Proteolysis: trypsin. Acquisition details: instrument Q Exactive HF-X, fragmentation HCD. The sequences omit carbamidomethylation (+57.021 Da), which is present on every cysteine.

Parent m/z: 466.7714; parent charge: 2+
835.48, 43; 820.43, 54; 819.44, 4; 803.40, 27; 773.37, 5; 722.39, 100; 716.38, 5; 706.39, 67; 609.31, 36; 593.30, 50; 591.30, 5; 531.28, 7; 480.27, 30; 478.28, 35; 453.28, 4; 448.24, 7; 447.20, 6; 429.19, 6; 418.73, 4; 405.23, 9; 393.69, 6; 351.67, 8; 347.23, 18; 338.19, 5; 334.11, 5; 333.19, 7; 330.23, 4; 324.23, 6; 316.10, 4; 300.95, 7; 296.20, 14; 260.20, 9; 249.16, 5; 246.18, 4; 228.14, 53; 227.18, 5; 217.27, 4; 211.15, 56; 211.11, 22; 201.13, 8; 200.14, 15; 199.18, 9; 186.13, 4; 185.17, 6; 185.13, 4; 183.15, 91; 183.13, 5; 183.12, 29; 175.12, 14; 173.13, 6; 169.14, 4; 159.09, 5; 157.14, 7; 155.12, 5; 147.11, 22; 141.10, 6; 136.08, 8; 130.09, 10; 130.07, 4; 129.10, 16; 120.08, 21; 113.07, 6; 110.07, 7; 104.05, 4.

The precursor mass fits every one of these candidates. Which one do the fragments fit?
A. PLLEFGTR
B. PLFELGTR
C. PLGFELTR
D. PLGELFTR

Answer: A
b and y ions matched in the spectrum: 9 for A, 5 for B, 4 for C and 4 for D.

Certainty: near certain, 99%
Peaks accounted for:
- imm. F, 120.08
- y1, 175.12
- a2, 183.15
- b2, 211.15
- b3, 324.23
- y3, 333.19
- b4, 453.28
- y4, 480.27
- y5-H2O, 591.30
- y5, 609.31
- y6, 722.39
- y7, 835.48